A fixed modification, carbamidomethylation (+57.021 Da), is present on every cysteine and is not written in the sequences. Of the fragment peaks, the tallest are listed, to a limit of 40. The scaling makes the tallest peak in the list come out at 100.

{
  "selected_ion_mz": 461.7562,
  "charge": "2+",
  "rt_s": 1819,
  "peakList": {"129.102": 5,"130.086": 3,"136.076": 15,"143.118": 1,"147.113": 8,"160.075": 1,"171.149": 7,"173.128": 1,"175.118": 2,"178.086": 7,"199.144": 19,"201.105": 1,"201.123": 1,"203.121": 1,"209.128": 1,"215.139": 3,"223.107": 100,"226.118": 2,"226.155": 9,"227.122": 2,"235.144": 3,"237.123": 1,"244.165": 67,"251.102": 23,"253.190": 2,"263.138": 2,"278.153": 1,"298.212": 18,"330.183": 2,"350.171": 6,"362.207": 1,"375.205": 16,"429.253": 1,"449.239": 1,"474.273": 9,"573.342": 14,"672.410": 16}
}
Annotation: y1-H2O (129.102), y1-NH3 (130.086), imm(Y) (136.076), y1 (147.113), VV-CO internal (171.149), VV internal (199.144), a2 (223.107), y2-H2O (226.155), YV-CO internal (235.144), y2 (244.165), b2 (251.102), YV internal (263.138), VVV internal (298.212), VVM internal (330.183), b3 (350.171), YVV internal (362.207), y3 (375.205), VVVM internal (429.253), b4 (449.239), y4 (474.273), y5 (573.342), y6 (672.410)
Candidate: SYVVVMPK
Estimated confidence: 0.99
Modified residues: none | Theoretical neutral mass: 921.4994 Da | Bonds covered: 6 of 7 | Protein: Heterogeneous nuclear ribonucleoprotein L (HNRNPL, P14866) | Protein positions: 129-136 | Taxon: Homo sapiens | Observed mass: 921.498 Da | Residues whose order the peaks leave open: S1-Y2

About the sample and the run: The sample under study is from Homo sapiens. Sample details: clinical group: histologically normal; time: adult; material: monocytes; extract: basic reversed-phase peptide fractionation; method: basic reversed-phase fractionation, LTQ Orbitrap Elite; fraction: 13. How were the ions fragmented? By HCD.